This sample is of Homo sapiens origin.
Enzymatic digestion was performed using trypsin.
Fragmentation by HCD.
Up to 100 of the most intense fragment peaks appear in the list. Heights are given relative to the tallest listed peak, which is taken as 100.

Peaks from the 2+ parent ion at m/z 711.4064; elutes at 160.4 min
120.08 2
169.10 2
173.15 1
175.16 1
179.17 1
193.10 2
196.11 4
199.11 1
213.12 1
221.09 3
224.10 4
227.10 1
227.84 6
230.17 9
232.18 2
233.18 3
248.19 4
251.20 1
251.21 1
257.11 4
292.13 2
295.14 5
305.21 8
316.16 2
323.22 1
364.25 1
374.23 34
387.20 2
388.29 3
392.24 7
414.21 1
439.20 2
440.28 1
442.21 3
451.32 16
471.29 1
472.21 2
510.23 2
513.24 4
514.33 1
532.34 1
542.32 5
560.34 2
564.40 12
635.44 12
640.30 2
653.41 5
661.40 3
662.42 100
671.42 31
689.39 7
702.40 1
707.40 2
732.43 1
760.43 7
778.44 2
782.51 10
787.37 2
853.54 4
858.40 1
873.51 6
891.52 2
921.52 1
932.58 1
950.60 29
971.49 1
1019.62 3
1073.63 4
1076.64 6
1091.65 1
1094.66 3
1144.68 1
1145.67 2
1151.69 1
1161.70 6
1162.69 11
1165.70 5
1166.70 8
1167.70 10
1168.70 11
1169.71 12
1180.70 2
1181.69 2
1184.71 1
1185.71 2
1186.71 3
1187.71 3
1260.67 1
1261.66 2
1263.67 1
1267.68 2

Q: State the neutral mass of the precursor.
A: Applying (m/z − 1.00728) × 2 yields 1420.798 Da.

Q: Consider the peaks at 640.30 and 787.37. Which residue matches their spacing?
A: For a gap of 147.07, the match is phenylalanine (F), with residue mass 147.07.

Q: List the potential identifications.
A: [TMTpro]-S[Phospho]PAFALK[TMTpro]
Confidence: 99%
Could also be: -

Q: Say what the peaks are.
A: [(120.08, "F immonium"), (169.10, "internal PA"), (305.21, "intact tag"), (316.16, "internal PAF"), (387.20, "internal PAFA"), (451.32, "y1+"), (471.29, "b2-H3PO4+"), (472.21, "b1+"), (542.32, "b3-H3PO4+"), (564.40, "y2+"), (635.44, "y3+"), (640.30, "b3+"), (662.42, "prec-H3PO4++"), (689.39, "b4-H3PO4+"), (702.40, "prec-H2O++"), (760.43, "b5-H3PO4+"), (782.51, "y4+"), (787.37, "b4+"), (853.54, "y5+"), (858.40, "b5+"), (873.51, "b6-H3PO4+"), (950.60, "y6+"), (971.49, "b6+")]

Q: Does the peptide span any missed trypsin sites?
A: None present.

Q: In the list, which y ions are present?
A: y1, y2, y3, y4, y5 and y6.

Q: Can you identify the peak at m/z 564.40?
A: At m/z 564.40: y2+, corresponding to the last 2 residues (LK), charge 1+.

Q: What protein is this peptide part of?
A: Targeting protein for Xklp2 (TPX2, Q9ULW0), residues 486 to 492.